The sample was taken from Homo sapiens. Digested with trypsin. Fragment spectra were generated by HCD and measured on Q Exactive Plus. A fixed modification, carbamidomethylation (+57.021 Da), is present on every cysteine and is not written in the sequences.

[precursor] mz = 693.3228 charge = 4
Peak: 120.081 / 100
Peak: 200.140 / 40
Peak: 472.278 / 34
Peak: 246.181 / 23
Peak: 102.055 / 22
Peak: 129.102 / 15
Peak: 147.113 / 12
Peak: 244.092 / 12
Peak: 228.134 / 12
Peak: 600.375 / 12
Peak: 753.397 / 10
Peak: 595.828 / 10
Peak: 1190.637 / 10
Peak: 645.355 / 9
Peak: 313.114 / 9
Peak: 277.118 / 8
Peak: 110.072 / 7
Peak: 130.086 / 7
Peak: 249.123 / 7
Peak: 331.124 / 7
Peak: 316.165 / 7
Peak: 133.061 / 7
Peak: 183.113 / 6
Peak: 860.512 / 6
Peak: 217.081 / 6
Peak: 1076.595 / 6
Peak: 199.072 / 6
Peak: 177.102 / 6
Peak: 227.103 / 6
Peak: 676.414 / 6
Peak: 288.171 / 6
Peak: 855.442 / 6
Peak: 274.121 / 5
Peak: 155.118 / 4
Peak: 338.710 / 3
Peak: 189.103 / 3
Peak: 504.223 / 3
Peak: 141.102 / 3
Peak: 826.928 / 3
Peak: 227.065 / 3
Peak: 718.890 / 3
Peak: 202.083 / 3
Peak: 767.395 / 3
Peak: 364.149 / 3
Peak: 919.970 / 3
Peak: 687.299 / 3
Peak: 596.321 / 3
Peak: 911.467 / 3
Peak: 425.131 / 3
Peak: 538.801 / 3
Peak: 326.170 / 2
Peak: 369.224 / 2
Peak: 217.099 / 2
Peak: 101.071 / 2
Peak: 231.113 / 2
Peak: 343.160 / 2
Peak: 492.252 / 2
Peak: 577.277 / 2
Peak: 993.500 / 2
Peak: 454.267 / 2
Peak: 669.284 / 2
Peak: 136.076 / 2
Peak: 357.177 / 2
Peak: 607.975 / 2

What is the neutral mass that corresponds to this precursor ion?
The value is 2769.262 Da, the product of (m/z − 1.00728) and 4.

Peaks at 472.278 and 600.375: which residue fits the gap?
Observed difference: 128.097. Matching residue: lysine (K). Residue mass: 128.095.

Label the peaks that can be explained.
- imm(Q), 101.071
- imm(E), 102.055
- imm(F), 120.081
- y1-H2O, 129.102
- y1-NH3, 130.086
- y1, 147.113
- int SE-H2O, 199.072
- a2, 200.140
- int NS, 202.083
- int SE, 217.081
- int PE, 227.103
- b2, 228.134
- int DQ, 244.092
- y2, 246.181
- int EF-CO, 249.123
- int EF, 277.118
- int DQS-H2O, 313.114
- int PEV, 326.170
- int DQS, 331.124
- b3, 343.160
- int IDQ, 357.177
- int SEF, 364.149
- y4-H2O, 454.267
- y4, 472.278
- y9(2+), 538.801
- y10(2+), 595.828
- y5, 600.375
- y11(2+), 645.355
- b6-H2O, 669.284
- b6, 687.299
- y12(2+), 718.890
- y13-H3PO4(2+), 753.397
- y14-H3PO4(2+), 826.928
- y15-H3PO4(2+), 855.442
- y7, 860.512
- y16-H3PO4(2+), 919.970
- y17-H3PO4(2+), 993.500
- y9, 1076.595
- y10, 1190.637

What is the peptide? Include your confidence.
NIDQSEFEGFS[Phospho]FVNSEFLKPEVK 0.99

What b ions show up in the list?
b2, b3 and b6.